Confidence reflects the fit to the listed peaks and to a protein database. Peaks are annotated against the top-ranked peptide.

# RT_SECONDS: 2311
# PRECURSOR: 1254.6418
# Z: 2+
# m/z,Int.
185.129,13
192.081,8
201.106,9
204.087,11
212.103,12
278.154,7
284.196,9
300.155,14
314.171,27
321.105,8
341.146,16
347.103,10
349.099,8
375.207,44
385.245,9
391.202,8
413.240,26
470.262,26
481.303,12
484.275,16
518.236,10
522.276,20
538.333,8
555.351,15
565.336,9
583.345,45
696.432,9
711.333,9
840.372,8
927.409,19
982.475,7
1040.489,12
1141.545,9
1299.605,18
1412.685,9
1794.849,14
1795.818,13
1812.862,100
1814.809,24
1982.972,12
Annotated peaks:
y17: 1812.86
b6: 583.35
b3: 314.17
b4: 413.24
y8: 927.41
y12: 1299.61
a6: 555.35
y17-H2O: 1794.85
int. AEV: 300.16
y17-NH3: 1795.82
b2: 185.13
y9: 1040.49
y19: 1982.97
y13: 1412.69
y6: 711.33
y10: 1141.55
b6-H2O: 565.34
int. IGI: 284.20
b7: 696.43
a4: 385.25
y7: 840.37
Sequence: LAEVIGIPSSQ(deam)LGTTLSEYNEASK, 0.95
Molecular formula: C109H178N26O41
Calculated monoisotopic mass: 2507.2643 Da
Share of listed intensity explained: 60%
Bonds covered: 13 of 23
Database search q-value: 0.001
Protein: fumarate reductase (NADH) (M513_05825, A0A085NAE4)
Neutral mass: 2507.269 Da
Residues whose order the peaks leave open: L1-A2, P8-Q11, G13-T14, Y19-K24

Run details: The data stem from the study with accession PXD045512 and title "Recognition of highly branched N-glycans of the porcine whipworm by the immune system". Sample from Trichuris suis. Cleaved with trypsin. Mass spectrometer used: Q Exactive.